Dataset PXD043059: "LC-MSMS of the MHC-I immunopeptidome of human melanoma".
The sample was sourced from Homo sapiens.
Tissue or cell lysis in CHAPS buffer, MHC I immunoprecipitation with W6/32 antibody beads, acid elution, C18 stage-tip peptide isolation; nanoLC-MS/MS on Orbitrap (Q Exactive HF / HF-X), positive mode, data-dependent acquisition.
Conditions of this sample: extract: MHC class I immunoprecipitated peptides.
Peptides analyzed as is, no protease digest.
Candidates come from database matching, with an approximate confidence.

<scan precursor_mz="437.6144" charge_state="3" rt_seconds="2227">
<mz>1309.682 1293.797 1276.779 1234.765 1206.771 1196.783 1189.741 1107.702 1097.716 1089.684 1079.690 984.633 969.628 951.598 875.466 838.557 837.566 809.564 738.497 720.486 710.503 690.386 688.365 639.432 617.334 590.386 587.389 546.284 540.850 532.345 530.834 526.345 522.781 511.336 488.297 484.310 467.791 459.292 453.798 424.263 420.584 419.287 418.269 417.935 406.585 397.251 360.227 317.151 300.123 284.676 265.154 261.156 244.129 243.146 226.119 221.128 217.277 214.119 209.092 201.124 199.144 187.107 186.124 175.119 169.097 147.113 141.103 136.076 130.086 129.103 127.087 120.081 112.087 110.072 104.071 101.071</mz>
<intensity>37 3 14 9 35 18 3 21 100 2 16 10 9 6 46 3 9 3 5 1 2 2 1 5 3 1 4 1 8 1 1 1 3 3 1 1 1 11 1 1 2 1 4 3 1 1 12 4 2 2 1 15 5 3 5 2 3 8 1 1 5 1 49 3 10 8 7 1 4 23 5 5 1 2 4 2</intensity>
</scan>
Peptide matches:
1. NVIRIQKVVNK | near certain
PTMs: none | Elemental formula: C58H107N19O15 | Monoisotopic mass: 1309.8194 Da | Error: +1.5 ppm | Intensity explained: 48% | Protein match: Poly [ADP-ribose] polymerase tankyrase-1 (TNKS, O95271) | Observed mass: 1309.821 Da
Annotation:
y(9): 1097.716
a(2): 186.124
y(1)-18: 129.103
y(10): 1196.783
y(2): 261.156
y(3): 360.227
y(4): 459.292
y(8): 984.633
b(2): 214.119
y(1): 147.113
y(9)-17^2: 540.850
int VV: 199.144
y(2)-17: 244.129
y(1)-17: 130.086
y(5): 587.389
y(2)-18: 243.146
int IRIQ: 511.336
imm(Q): 101.071
y(8)-17^2: 484.310
int RIQK: 526.345
b(8)-17^2: 467.791
imm(R-17): 112.087
y(10)-17^2: 590.386